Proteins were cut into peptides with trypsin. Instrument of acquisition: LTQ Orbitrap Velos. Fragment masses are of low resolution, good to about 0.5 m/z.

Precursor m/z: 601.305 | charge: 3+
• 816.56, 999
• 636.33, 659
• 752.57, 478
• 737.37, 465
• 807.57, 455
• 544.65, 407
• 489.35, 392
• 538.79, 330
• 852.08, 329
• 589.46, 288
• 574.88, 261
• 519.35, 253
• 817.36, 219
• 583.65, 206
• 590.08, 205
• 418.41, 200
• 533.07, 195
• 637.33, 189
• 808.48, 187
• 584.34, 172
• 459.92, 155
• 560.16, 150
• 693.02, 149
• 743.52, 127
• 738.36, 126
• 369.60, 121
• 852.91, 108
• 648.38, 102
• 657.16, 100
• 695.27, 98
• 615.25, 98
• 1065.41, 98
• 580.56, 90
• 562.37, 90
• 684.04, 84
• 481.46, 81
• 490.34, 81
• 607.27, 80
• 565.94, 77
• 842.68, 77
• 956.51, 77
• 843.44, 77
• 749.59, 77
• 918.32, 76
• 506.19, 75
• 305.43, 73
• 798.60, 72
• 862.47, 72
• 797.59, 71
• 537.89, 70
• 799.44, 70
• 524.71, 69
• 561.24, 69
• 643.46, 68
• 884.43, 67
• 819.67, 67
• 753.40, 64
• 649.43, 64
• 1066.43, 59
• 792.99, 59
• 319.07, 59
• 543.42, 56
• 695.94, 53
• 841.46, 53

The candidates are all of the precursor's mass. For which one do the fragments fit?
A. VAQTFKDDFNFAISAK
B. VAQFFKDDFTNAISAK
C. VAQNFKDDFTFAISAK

It is C, VAQNFKDDFTFAISAK.

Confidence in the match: fairly confident, 90%
Peak identities: y4 418.41 | y5 489.35 | y6 636.33 | y7 737.37 | y8 884.43 | y12^2 695.27 | y13^2 752.57 | y14^2 816.56 | y14^3 544.65 | y15^2 852.08 | b5 560.16 | b8 918.32 | b8^2 459.92 | b9 1065.41 | b9^2 533.07 | b10^2 583.65 | b11^2 657.16 | b12^2 693.02 | b13^2 749.59 | b14^2 792.99 | y13-H2O^2 743.52 | y14-H2O^2 807.57 | b10-H2O^2 574.88 | b11-H2O^2 648.38 | y5+i 490.34 | b5+i 561.24 | y6+i 637.33 | y7+i 738.36 | b9+i 1066.43